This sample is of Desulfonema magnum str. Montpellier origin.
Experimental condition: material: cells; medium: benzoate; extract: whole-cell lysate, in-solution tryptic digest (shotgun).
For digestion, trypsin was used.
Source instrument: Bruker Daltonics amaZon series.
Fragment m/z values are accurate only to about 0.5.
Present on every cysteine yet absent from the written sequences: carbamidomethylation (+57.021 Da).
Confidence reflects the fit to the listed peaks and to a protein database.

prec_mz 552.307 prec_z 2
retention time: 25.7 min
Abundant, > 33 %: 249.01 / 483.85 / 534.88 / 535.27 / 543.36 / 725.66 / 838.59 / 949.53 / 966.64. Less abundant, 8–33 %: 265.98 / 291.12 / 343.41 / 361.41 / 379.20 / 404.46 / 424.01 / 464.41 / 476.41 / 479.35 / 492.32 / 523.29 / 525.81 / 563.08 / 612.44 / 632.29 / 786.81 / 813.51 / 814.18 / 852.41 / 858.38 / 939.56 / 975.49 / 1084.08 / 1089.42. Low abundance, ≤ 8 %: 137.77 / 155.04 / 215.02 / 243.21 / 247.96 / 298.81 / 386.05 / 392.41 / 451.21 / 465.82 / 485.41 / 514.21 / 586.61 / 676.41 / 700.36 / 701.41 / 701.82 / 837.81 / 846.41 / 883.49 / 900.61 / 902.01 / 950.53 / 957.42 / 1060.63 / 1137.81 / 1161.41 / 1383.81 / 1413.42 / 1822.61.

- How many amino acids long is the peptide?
  Its length is 10 residues.

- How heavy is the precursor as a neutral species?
  In daltons, 1102.599, from (m/z − 1.00728) × 2.

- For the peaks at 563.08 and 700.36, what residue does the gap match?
  Here the gap is 137.28, a match for histidine (H) with its residue mass of 137.06.

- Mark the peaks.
  291.12 is y(3) | 404.46 is y(4) | 612.44 is y(6) | 725.66 is y(7) | 838.59 is y(8) | 966.64 is y(9) | 483.85 is y(9)++ | 265.98 is b(2) | 379.20 is b(3) | 492.32 is b(4) | 563.08 is b(5) | 700.36 is b(6) | 813.51 is b(7) | 900.61 is b(8) | 957.42 is b(9) | 479.35 is b(9)++ | 523.29 is y(5)-H2O | 949.53 is y(9)-NH3 | 247.96 is b(2)-H2O | 249.01 is b(2)-NH3 | 361.41 is b(3)-H2O | 883.49 is b(8)-NH3 | 939.56 is b(9)-H2O | 464.41 is a(4) | 543.36 is parent-H2O++ | 950.53 is y(9)-NH3 isotope

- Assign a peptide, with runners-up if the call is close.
  HQILAHISGK
Match confidence: high, 99%

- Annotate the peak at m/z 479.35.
  The identity of the m/z 479.35 peak is b(9)++: the first 9 residues (HQILAHISG), charge 2+.